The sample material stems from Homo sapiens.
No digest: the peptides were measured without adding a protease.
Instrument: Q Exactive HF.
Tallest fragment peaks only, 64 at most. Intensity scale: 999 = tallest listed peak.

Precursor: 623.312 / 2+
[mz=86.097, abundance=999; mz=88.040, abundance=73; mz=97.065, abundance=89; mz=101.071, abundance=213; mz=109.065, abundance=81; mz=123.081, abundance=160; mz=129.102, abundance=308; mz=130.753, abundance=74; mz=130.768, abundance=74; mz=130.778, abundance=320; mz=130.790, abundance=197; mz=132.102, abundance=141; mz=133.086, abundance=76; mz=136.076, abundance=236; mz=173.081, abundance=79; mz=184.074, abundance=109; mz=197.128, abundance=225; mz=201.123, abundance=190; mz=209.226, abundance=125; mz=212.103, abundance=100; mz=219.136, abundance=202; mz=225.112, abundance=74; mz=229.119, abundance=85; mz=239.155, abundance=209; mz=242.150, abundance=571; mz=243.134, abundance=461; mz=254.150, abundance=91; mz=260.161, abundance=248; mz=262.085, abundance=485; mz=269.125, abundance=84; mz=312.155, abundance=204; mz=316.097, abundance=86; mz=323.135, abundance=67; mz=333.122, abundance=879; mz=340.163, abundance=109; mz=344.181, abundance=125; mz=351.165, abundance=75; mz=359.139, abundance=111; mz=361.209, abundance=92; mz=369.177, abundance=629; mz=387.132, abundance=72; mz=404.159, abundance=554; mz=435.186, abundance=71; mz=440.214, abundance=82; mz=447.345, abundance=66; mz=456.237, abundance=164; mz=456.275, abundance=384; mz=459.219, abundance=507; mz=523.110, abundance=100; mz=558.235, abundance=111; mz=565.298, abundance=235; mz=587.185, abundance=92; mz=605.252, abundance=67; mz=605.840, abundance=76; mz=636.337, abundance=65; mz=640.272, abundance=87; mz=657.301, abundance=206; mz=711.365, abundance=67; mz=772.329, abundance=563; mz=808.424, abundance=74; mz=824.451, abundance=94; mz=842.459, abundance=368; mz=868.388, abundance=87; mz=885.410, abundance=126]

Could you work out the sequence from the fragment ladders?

The precursor ion (m/z 623.312, charge 2+) has a neutral mass of 1244.609 Da.

Take water plus a proton (19.018) as the start and read the y series from the C-terminus:
y1 132.102: +113.084 = L/I
y2 260.161: +128.059 = Q
y3 361.209: +101.048 = T
y ion 842.459: +481.250 = an unassigned stretch
Remainder from the last y ion to MH+: 403.16 = an unassigned stretch

b-ion ladder, read starting at the N-terminus, from a single proton (1.007):
b2 262.085: +261.078 = perhaps M(+15.99) + N (order unknown)
b3 333.122: +71.037 = A
b4 404.159: +71.037 = A
b6 558.235: +154.076 = perhaps G + P (order unknown)
b7 657.301: +99.066 = V
b8 772.329: +115.028 = D
b9 885.410: +113.081 = L/I
Remaining mass between the last b ion and MH+ - H2O: 342.20 = perhaps R + W (order unknown)

Result: (261.078 Da)AA(154.076 Da)VDLTQL, incomplete where a mass is shown. Each L may be isoleucine.

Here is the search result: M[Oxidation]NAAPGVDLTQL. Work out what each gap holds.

M[Oxidation]N accounts for the 261.078 gap (calc. 261.078).
PG accounts for the 154.076 gap (calc. 154.074).
Peptide mass: 1244.607 Da (calculated).

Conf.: 99%
Peak annotations: 132.10 -> y1, 260.16 -> y2, 361.21 -> y3, 842.46 -> y8, 262.09 -> b2, 333.12 -> b3, 404.16 -> b4, 558.24 -> b6, 657.30 -> b7, 772.33 -> b8, 885.41 -> b9, 242.15 -> y2-H2O, 243.13 -> y2-NH3, 344.18 -> y3-NH3, 824.45 -> y8-H2O, 269.13 -> b3-CH4SO, 316.10 -> b3-NH3, 340.16 -> b4-CH4SO, 387.13 -> b4-NH3, 640.27 -> b7-NH3, 868.39 -> b9-NH3, 201.12 -> int. DL-CO, 229.12 -> int. DL, 254.15 -> int. PGV, 369.18 -> int. PGVD, 86.10 -> immonium L/I, 88.04 -> immonium D, 101.07 -> immonium Q